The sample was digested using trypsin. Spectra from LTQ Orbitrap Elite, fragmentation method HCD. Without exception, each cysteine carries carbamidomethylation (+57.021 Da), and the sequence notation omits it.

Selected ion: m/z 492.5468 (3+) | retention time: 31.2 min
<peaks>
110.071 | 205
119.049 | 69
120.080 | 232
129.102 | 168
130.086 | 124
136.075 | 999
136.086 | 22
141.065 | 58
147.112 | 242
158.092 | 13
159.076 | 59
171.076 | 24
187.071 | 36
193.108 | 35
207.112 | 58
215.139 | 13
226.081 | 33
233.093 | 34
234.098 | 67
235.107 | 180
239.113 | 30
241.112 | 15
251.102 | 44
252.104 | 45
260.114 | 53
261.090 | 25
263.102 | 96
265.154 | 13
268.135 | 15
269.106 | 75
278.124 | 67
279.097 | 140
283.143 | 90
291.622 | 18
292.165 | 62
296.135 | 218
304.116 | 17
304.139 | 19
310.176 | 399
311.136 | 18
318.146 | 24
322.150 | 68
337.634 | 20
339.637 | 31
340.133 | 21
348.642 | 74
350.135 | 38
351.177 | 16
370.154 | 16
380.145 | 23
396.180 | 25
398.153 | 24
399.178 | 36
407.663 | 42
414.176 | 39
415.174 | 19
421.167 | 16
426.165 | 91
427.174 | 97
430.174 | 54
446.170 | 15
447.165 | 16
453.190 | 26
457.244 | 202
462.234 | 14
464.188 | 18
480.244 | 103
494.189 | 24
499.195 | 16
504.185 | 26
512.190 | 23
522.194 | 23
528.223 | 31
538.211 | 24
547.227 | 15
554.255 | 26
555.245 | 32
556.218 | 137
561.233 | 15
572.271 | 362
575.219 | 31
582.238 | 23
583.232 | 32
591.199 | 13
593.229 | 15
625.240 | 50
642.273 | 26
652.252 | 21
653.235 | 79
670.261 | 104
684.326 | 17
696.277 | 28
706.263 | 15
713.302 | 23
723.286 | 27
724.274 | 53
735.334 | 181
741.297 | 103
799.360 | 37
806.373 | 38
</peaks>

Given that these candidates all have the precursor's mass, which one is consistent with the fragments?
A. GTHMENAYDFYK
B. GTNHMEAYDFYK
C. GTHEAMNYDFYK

Option A.

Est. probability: 99%
Identified fragments: 110.07 [immonium H], 120.08 [immonium F], 129.10 [y1-H2O], 130.09 [y1-NH3], 136.08 [immonium Y], 141.07 [b2-H2O], 147.11 [y1], 159.08 [b2], 207.11 [AY-CO internal], 233.09 [ME-CO internal], 235.11 [AY internal], 239.11 [TH internal], 241.11 [HM-CO internal], 251.10 [YD-CO internal], 261.09 [ME internal], 263.10 [DF internal], 269.11 [HM internal], 278.12 [b3-H2O], 279.10 [YD internal], 283.14 [FY-CO internal], 292.17 [y2-H2O], 296.14 [b3], 310.18 [y2], 311.14 [FY internal], 350.14 [AYD internal], 370.15 [THM internal], 399.18 [a4], 426.17 [YDF internal], 427.17 [b4], 446.17 [MENA internal], 457.24 [y3], 499.20 [THME internal], 512.19 [HMEN internal], 528.22 [a5], 538.21 [b5-H2O], 554.26 [y4-H2O], 555.25 [y4-NH3], 556.22 [b5], 572.27 [y4], 575.22 [b10-NH3^2+], 582.24 [y9-NH3^2+], 652.25 [b6-H2O], 653.24 [b6-NH3], 670.26 [b6], 713.30 [a7], 723.29 [b7-H2O], 724.27 [b7-NH3], 735.33 [y5], 741.30 [b7], 806.37 [y6]